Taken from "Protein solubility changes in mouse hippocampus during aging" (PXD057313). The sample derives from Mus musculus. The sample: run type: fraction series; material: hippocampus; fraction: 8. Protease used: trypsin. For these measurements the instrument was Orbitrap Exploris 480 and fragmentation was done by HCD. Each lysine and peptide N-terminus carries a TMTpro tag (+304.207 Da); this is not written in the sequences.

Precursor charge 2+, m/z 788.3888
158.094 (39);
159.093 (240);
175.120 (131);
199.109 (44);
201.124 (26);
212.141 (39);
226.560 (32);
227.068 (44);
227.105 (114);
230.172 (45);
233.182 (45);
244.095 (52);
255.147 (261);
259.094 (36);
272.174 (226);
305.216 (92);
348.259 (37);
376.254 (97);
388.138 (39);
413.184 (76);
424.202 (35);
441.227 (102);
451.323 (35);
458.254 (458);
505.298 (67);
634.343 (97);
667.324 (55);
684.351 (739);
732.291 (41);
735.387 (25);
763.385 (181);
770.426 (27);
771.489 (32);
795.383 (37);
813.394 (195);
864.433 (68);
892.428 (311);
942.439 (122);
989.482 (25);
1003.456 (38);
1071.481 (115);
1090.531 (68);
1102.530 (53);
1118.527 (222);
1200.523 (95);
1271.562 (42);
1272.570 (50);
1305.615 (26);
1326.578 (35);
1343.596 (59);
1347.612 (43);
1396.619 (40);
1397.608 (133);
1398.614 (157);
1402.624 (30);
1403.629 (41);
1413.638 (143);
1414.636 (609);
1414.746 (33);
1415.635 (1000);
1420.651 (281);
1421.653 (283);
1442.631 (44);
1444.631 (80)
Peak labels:
m/z 175.120: y1 +R
m/z 272.174: y2 +P
m/z 458.254: y3 +W
m/z 684.351: y5 +PE
m/z 813.394: y6 +E
m/z 942.439: y7 +E
m/z 1071.481: y8 +E
m/z 1200.523: y9 +E
m/z 376.254: b1 +A
m/z 505.298: b2 +E
m/z 634.343: b3 +E
m/z 763.385: b4 +E
m/z 892.428: b5 +E
m/z 989.482: b6 +P
m/z 1118.527: b7 +E
m/z 158.094: y1-NH3
m/z 255.147: y2-NH3
m/z 441.227: y3-NH3
m/z 667.324: y5-NH3
m/z 795.383: y6-H2O
m/z 348.259: a1
m/z 735.387: a4
m/z 864.433: a5
m/z 1090.531: a7
m/z 199.109: int EP-CO
m/z 227.105: int EP
m/z 259.094: int EE
m/z 388.138: int EEE
m/z 413.184: int PEW
m/z 159.093: imm(W)
m/z 305.216: tag ion
Peptide matches: {"AEEEEPEWPR": "high"}
Modified residues: only the fixed ones
Elemental formula: C63[13C]7H103N15[15N]2O24
Calculated monoisotopic mass: 1574.7537 Da
Matched intensity: 55%
Cleavages seen: 9 of 9
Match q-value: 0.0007
Protein's organism: Mus musculus
Observed mass: 1574.763 Da